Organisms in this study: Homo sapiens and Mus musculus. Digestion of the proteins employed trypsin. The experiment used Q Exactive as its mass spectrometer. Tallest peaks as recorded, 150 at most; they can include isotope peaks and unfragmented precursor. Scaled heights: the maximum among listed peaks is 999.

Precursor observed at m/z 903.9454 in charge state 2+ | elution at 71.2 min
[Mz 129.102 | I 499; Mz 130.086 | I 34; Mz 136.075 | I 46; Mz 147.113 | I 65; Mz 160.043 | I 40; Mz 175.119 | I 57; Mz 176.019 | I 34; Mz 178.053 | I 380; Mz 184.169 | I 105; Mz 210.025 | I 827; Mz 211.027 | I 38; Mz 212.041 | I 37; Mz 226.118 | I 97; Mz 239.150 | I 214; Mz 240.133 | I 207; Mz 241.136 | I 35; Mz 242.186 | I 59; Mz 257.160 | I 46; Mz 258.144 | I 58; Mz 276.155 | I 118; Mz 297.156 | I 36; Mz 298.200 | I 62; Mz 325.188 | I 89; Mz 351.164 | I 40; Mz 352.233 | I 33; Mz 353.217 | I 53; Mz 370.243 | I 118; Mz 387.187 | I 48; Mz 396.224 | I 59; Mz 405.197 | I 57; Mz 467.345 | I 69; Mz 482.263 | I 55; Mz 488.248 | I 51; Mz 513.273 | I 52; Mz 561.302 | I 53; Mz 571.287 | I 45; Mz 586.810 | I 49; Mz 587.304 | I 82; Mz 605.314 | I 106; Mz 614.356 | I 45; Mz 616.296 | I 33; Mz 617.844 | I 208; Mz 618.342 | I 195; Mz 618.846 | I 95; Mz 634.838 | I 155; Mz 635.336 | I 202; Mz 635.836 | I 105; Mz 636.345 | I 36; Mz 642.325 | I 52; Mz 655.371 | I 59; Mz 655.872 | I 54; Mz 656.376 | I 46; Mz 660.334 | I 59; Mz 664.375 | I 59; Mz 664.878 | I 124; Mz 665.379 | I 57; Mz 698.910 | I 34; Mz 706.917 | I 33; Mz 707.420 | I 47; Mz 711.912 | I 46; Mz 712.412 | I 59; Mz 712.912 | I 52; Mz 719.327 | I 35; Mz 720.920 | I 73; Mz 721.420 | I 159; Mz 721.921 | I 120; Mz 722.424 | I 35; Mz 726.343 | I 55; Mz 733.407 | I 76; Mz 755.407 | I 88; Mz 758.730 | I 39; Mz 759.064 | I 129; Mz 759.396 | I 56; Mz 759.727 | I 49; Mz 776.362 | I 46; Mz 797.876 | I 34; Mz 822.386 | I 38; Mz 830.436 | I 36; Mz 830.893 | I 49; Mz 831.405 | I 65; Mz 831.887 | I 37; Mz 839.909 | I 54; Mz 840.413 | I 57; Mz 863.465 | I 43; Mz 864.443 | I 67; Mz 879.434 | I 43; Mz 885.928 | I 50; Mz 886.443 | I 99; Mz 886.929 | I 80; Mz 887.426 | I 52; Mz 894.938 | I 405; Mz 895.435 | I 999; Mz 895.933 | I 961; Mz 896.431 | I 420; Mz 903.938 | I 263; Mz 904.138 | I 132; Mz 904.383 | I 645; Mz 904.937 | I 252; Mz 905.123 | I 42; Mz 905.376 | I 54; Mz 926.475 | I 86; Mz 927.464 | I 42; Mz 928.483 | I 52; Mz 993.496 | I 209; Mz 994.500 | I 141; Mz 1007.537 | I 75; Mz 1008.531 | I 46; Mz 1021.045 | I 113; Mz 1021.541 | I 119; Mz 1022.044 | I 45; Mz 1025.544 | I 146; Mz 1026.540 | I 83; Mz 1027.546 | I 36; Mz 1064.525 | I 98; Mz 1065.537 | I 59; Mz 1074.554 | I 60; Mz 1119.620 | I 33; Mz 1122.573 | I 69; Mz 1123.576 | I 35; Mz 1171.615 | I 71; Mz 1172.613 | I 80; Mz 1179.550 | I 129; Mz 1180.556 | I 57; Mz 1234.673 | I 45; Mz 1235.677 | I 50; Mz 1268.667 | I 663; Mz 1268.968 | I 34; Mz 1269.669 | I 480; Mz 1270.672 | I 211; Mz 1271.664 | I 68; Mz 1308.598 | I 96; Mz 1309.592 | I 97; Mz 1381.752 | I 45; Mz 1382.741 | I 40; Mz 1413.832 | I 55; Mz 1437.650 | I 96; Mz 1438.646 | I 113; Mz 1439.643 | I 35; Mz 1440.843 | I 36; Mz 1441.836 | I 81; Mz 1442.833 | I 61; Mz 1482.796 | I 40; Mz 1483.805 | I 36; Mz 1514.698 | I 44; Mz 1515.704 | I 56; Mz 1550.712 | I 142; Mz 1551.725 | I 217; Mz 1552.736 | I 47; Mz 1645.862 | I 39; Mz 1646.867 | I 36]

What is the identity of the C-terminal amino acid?
Lysine, K.

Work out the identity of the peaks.
| m/z | ion |
|---|---|
| 147.113 | y1 |
| 276.155 | y2 |
| 405.197 | y3 |
| 605.314 | y5 |
| 733.407 | y6 |
| 864.443 | y7 |
| 993.496 | y8 |
| 1064.525 | y9 |
| 1179.550 | y10 |
| 1308.598 | y11 |
| 1437.650 | y12 |
| 719.327 | y12²⁺ |
| 1550.712 | y13 |
| 839.909 | y14²⁺ |
| 257.160 | b2 |
| 370.243 | b3 |
| 830.893 | b14²⁺ |
| 129.102 | y1-H2O |
| 130.086 | y1-NH3 |
| 258.144 | y2-H2O |
| 387.187 | y3-H2O |
| 587.304 | y5-H2O |
| 488.248 | y8-H2O²⁺ |
| 831.405 | y14-NH3²⁺ |
| 239.150 | b2-H2O |
| 240.133 | b2-NH3 |
| 352.233 | b3-H2O |
| 353.217 | b3-NH3 |
| 482.263 | b4-NH3 |
| 1514.698 | b13-NH3 |
| 822.386 | b14-NH3²⁺ |
| 894.938 | precursor-H2O²⁺ |
| 895.435 | precursor-NH3²⁺ |
| 903.938 | precursor²⁺ |
| 241.136 | b2-NH3+i |
| 840.413 | y14²⁺+i |
| 895.933 | precursor-NH3²⁺+i |
| 896.431 | precursor-NH3²⁺+2i |
| 994.500 | y8+i |
| 1065.537 | y9+i |
| 1180.556 | y10+i |
| 1309.592 | y11+i |
| 1438.646 | y12+i |
| 1439.643 | y12+2i |
| 1515.704 | b13-NH3+i |
| 1551.725 | y13+i |
| 1552.736 | y13+2i |

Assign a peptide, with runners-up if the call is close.
QKLEEDAEMKSLEEK
Conf.: high, 99%
Not ruled out: none close

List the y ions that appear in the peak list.
y1, y2, y3, y5, y6, y7, y8, y9, y10, y11, y12, y13 and y14.

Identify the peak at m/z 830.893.
Peak at m/z 830.893, assigned b14²⁺: the first 14 residues (QKLEEDAEMKSLEE), charge 2+.

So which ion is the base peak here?
m/z 895.435: precursor-NH3²⁺, the whole peptide after loss of ammonia.

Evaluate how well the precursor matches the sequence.
The m/z calculates to 903.9431, so the error is +2.5 ppm.